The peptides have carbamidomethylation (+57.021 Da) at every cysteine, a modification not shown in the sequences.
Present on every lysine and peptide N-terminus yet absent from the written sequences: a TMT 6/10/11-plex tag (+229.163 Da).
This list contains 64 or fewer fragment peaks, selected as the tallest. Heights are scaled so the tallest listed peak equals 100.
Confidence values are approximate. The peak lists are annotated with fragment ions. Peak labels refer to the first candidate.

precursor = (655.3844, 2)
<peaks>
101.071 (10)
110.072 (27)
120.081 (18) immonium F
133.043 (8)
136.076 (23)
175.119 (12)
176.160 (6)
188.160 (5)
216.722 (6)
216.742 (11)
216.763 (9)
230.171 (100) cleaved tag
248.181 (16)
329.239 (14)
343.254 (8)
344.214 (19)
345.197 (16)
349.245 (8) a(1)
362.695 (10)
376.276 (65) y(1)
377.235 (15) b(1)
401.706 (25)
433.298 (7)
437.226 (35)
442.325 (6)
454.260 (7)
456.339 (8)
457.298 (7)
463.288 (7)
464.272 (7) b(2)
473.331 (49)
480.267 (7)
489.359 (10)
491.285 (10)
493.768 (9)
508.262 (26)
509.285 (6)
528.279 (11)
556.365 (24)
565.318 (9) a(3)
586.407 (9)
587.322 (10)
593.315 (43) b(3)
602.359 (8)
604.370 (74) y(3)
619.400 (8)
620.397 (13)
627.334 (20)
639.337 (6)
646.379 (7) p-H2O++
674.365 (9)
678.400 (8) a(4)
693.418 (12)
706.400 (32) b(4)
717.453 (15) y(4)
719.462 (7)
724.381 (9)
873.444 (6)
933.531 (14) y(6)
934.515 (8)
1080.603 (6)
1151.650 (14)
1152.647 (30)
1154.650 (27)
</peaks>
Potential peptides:
1. FSEIPMK	98%
Mods: only the fixed ones; Chemical formula: C55[13C]8H102N10[15N]2O15S; Monoisotopic mass: 1308.7517 Da; Mass error: +1.9 ppm; Explained intensity: 39%; Bond coverage: 5 of 6; Organism: Rattus norvegicus; Observed mass: 1308.754 Da

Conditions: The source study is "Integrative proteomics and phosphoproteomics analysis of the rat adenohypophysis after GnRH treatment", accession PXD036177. Source organism: Rattus norvegicus. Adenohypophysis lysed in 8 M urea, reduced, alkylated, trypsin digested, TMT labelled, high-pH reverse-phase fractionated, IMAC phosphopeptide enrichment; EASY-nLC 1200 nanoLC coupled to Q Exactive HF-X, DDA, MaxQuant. The sample: material: adenohypophysis; multiplexed conditions: negative control and GnRH (gonadorelin) treated. The sample was digested using trypsin. MS/MS fragmentation: HCD.